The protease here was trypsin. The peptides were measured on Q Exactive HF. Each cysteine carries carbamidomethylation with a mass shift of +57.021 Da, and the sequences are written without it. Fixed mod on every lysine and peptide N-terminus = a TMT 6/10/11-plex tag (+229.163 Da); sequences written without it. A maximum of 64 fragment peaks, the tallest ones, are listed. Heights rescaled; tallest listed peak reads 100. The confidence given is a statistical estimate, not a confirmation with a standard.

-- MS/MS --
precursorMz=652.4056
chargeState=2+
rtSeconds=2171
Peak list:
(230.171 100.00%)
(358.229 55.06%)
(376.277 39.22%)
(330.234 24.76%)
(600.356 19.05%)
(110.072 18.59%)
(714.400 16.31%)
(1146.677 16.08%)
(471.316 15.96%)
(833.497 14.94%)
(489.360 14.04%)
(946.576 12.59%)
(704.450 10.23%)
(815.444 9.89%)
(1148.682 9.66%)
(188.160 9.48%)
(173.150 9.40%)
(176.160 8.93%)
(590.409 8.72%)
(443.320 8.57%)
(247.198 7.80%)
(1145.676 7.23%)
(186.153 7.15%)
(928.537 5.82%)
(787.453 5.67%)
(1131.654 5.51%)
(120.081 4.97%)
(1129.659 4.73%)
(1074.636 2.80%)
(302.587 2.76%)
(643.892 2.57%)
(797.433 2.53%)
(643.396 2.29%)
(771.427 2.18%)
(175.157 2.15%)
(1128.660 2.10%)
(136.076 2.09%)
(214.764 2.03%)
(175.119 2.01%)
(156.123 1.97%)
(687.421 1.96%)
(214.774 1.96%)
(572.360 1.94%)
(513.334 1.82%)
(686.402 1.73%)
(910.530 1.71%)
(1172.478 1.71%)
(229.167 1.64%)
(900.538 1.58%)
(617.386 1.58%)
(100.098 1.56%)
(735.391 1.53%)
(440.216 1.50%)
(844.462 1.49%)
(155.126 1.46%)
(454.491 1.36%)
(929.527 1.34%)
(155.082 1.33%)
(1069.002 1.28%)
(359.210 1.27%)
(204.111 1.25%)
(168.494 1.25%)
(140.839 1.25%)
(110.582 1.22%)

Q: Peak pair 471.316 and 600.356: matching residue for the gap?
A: Delta = 129.040; match: glutamate (E) (residue mass 129.043).

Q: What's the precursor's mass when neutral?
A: 1302.797 Da, from (m/z − 1.00728) × 2.

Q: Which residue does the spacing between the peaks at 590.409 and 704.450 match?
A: gap=114.041; residue=asparagine (N); residue mass=114.043

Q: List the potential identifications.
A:
1. QIENTLK [99%]

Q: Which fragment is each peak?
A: cleaved tag 230.17; b1 358.23; y1 376.28; a1 330.23; b3 600.36; b4 714.40; b2 471.32; y5 833.50; y2 489.36; y6 946.58; y4 704.45; b5 815.44; y3 590.41; a2 443.32; b6 928.54; a5 787.45; precursor-NH3 2+ 643.89; b5-H2O 797.43; precursor-H2O 2+ 643.40; y4-NH3 687.42; a3 572.36; a4 686.40; b6-H2O 910.53; a6 900.54